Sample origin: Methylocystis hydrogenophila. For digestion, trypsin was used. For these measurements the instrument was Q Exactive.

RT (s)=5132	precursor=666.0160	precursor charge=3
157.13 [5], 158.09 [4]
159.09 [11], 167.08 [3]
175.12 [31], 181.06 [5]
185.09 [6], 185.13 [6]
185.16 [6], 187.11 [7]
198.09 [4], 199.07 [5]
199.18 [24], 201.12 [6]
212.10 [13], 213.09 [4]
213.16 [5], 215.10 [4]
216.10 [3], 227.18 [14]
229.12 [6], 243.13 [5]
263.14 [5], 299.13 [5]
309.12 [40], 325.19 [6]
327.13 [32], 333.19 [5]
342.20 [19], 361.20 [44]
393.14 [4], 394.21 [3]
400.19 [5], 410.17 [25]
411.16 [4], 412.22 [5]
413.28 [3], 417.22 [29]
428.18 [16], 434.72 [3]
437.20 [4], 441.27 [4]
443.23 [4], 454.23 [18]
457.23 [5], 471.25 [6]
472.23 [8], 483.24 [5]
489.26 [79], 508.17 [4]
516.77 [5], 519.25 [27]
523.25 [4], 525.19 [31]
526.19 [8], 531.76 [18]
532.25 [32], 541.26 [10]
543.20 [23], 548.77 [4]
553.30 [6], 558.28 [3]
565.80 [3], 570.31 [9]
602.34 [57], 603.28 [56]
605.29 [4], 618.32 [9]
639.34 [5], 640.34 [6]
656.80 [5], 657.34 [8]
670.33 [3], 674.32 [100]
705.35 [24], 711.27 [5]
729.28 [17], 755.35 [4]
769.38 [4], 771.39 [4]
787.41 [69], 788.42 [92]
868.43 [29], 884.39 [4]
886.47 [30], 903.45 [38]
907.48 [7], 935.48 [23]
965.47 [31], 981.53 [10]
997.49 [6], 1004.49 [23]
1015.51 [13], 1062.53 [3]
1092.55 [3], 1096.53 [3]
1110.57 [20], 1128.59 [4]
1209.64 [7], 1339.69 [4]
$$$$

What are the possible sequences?
ILDVESPNLEVLAADNQR [confident, 99%]

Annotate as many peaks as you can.
y6 = 674.32 | y7 = 787.41 | y4 = 532.25 | y1 = 175.12 | y8 = 886.47 | b8 = 868.43 | y3 = 417.22 | a2 = 199.18 | y13-NH3++ = 705.35 | b10 = 1110.57 | b3 = 342.20 | internal-ESPN = 428.18 | b2 = 227.18 | y9 = 1015.51 | b9 = 981.53 | b5 = 570.31 | b6 = 657.34 | b11 = 1209.64 | internal-PNL = 325.19 | internal-PNLEV = 553.30 | internal-SPN = 299.13 | internal-LDVE = 457.23 | b6-H2O = 639.34 | internal-SPNL = 412.22 | y1-NH3 = 158.09 | b4 = 441.27 | y10 = 1128.59 | y12 = 1339.69 | a4 = 413.28 | y7++ = 394.21 | b10-H2O = 1092.55
Looks chimeric with: FLLHYNFPPYSVGETGR/3 at m/z 666.33, with y3 = 333.19 | y5 = 519.25 | y6 = 618.32 | b7 = 935.48 | y9 = 965.47 | y10 = 1062.53